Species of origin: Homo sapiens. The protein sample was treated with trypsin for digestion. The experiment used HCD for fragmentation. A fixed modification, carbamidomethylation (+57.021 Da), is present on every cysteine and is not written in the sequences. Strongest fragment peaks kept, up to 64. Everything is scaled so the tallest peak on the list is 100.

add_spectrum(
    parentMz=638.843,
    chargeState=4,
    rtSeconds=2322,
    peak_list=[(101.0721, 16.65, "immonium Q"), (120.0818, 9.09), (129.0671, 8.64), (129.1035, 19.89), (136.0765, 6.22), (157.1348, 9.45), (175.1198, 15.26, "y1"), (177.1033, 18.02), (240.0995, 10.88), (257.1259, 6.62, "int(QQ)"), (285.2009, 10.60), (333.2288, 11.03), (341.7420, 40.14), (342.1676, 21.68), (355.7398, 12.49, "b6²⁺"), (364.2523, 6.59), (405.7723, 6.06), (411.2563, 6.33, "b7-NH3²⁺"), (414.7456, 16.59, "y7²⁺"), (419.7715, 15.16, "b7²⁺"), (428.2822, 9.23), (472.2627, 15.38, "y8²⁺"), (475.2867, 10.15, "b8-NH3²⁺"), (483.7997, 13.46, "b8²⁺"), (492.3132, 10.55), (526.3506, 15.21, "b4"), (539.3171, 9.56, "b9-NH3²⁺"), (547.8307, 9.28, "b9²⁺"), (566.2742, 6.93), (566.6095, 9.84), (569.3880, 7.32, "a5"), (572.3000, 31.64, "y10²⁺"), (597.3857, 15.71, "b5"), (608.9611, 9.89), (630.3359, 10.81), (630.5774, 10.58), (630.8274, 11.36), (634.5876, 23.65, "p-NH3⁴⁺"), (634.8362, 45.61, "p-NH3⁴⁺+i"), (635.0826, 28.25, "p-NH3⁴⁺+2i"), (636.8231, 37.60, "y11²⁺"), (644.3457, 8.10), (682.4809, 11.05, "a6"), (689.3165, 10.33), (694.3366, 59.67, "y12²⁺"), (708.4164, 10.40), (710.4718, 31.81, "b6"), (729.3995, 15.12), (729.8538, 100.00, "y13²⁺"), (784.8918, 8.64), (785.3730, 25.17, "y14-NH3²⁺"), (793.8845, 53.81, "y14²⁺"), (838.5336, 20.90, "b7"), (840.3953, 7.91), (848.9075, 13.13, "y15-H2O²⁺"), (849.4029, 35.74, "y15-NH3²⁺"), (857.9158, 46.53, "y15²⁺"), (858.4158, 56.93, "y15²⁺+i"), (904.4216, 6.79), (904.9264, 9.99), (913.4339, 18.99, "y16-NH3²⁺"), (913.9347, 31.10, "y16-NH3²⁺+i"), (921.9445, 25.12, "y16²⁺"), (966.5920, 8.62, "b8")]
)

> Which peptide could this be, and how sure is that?
RKIQALQQQADEAEDRAQGLQR (secure, 99%)

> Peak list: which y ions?
y1, y7, y8, y10, y11, y12, y13, y14, y15 and y16.